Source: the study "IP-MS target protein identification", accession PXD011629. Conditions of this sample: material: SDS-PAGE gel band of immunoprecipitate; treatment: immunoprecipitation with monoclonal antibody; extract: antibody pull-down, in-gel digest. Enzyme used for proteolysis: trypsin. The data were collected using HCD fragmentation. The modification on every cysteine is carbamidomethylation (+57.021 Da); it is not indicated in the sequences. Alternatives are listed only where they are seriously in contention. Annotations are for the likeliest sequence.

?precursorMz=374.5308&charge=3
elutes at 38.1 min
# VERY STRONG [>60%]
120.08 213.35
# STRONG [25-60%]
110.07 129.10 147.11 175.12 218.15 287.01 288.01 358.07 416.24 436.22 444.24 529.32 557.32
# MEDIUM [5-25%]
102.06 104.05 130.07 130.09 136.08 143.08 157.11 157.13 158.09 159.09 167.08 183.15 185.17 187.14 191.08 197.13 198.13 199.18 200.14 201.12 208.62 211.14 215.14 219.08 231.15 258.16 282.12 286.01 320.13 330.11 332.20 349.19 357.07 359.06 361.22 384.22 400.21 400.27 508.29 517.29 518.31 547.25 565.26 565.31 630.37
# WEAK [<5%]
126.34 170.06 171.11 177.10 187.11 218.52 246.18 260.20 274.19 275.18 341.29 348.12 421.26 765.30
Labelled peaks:
- y1 +K, 147.11
- y2 +A, 218.15
- y3 +M, 349.19
- y4 +S, 436.22
- y5 +E, 565.26
- b2 +RT, 258.16
- b3 +W, 444.24
- b4 +L, 557.32
- y1-H2O, 129.10
- y1-NH3, 130.09
- y2-H2O, 200.14
- y2-NH3, 201.12
- y5-H2O, 547.25
- a3, 416.24
- a4, 529.32
- internal ESM-H2O, 330.11
- internal ESM, 348.12
- imm E, 102.06
- imm M, 104.05
- imm W, 159.09
Sequence: RTWLESMAK, probability 99%
Mass error: +0.6 ppm | Share of listed intensity explained: 39% | Cleavages seen: 7 of 8 | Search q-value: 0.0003